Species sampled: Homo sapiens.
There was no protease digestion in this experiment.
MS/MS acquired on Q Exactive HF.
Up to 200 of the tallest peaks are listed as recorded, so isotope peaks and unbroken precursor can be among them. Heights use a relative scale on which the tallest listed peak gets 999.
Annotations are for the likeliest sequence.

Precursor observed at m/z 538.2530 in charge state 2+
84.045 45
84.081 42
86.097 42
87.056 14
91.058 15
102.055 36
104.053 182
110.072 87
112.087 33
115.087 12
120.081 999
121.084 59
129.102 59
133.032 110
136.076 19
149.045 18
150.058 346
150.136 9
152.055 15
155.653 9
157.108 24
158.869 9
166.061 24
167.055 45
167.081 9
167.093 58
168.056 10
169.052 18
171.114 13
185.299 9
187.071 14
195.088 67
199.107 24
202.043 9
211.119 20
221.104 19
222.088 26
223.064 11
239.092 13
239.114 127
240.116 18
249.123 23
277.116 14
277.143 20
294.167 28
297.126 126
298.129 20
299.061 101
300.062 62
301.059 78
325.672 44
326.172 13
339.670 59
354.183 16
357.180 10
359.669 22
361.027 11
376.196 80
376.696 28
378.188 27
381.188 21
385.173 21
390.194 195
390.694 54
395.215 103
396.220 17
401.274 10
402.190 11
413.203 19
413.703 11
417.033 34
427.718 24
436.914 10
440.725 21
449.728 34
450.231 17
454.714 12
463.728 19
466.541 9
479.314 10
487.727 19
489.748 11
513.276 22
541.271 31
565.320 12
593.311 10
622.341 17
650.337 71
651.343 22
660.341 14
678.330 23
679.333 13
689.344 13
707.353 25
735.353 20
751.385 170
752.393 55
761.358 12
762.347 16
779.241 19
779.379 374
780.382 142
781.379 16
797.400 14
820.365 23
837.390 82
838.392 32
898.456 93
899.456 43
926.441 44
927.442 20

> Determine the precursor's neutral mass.
1074.491 Da = 2 × (m/z − 1.00728).

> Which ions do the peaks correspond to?
y1 +M (150.058), y2 +F (297.126), y7 (837.390), y8^2 +H (487.727), b2 +TH (239.114), b3 +R (395.215), b5 +PT (593.311), b6 +G (650.337), b6^2 (325.672), b7 +E (779.379), b7^2 (390.194), b8 +F (926.441), b8^2 (463.728), y7-NH3 (820.365), b2-H2O (221.104), b3-NH3 (378.188), b7-NH3 (762.347), b7-H2O^2 (381.188), a2 (211.119), a5 (565.320), a6 (622.341), a7 (751.385), a8 (898.456), int PT-CO (171.114), int GE (187.071), int PT (199.107), int EF-CO (249.123), int EF (277.116), int HR (294.167), int PTGE (385.173), imm. E-H2O (84.045), imm. E (102.055), imm. M (104.053), imm. H (110.072), imm. R-NH3 (112.087), imm. F (120.081), imm. F 13C (121.084), b2 13C (240.116), y2 13C (298.129), b6^2 13C (326.172), b7^2 13C (390.694), b3 13C (396.220), b6 13C (651.343), a7 13C (752.393), b7 13C (780.382), b7 13C2 (781.379), y7 13C (838.392), a8 13C (899.456), b8 13C (927.442)

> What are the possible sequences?
THRPTGEFM
Estimated confidence: 99%

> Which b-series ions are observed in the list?
b2, b3, b5, b6, b7 and b8.

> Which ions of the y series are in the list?
y1, y2, y7 and y8.